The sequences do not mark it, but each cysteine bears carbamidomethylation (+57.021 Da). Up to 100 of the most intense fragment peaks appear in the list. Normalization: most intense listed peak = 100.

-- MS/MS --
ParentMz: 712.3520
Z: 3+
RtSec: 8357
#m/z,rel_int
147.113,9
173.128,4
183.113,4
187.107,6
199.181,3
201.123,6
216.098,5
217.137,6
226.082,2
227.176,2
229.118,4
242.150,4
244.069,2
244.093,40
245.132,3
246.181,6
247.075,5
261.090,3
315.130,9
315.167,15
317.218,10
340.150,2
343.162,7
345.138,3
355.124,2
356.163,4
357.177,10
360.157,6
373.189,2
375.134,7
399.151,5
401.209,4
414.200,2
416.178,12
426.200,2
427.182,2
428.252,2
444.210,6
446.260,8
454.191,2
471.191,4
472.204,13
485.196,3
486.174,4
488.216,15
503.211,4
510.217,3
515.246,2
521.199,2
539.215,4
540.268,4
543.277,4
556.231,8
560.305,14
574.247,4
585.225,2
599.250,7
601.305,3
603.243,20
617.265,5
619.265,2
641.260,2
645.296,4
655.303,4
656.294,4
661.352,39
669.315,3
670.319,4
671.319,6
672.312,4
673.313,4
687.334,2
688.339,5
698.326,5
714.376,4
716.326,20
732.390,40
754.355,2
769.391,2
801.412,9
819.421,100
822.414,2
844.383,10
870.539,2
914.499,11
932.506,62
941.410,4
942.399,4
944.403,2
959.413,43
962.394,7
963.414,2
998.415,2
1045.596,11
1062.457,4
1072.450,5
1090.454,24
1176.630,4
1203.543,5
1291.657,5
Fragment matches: y1 +K 147.113 | y2 +V 246.181 | y3 +A 317.218 | y4 +E 446.260 | y5 +N 560.305 | y6 +T 661.352 | y7 +A 732.390 | y8 +S 819.421 | y9 +L 932.506 | y10 +I 1045.596 | y11 +M 1176.630 | y12 +D 1291.657 | b3 +AGD 244.093 | b4 +V 343.162 | b5 +E 472.204 | b6 +M 603.243 | b7 +L 716.326 | b8 +Q 844.383 | b9 +D 959.413 | b10 +M 1090.454 | b11 +I 1203.543 | y4-H2O 428.252 | y5-NH3 543.277 | y7-H2O 714.376 | y8-H2O 801.412 | y8-H2O 2+ 401.209 | y9-H2O 914.499 | b3-H2O 226.082 | b5-H2O 454.191 | b9-H2O 941.410 | b10-H2O 1072.450 | a3 216.098 | a4 315.167 | a5 444.210 | a7 688.339 | a10 1062.457 | internal-LS-CO 173.128 | internal-LS-H2O 183.113 | internal-IL-CO 199.181 | internal-LS 201.123 | internal-ML-CO 217.137 | internal-IL 227.176 | internal-VE 229.118 | internal-LQ 242.150 | internal-ML 245.132 | internal-DM 247.075 | internal-EM 261.090 | internal-NEA 315.130 | internal-TNE 345.138 | internal-LQD 357.177 | internal-VEM 360.157 | internal-MLQ 373.189 | internal-QDM 375.134 | internal-NEAV 414.200 | internal-ATNE 416.178 | internal-MLQD 488.216
Plausible peptides:
#1 AGDVEMLQDMILSATNEAVK - firm
PTMs: none; Molecular formula: C89H151N23O33S2; Theoretical neutral mass: 2134.0286 Da; Share of listed intensity explained: 82%; Bonds covered: 17 of 19; Taxon: Bdellovibrio bacteriovorus; Precursor neutral mass: 2134.034 Da

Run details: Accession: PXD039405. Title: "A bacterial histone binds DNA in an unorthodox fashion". Sample conditions: organism: Bdellovibrio bacteriovorus; material: cells; extract: whole cell extract; method: Q Exactive, HCD, 120 min gradient. The digesting enzyme was trypsin. Ions fragmented via HCD.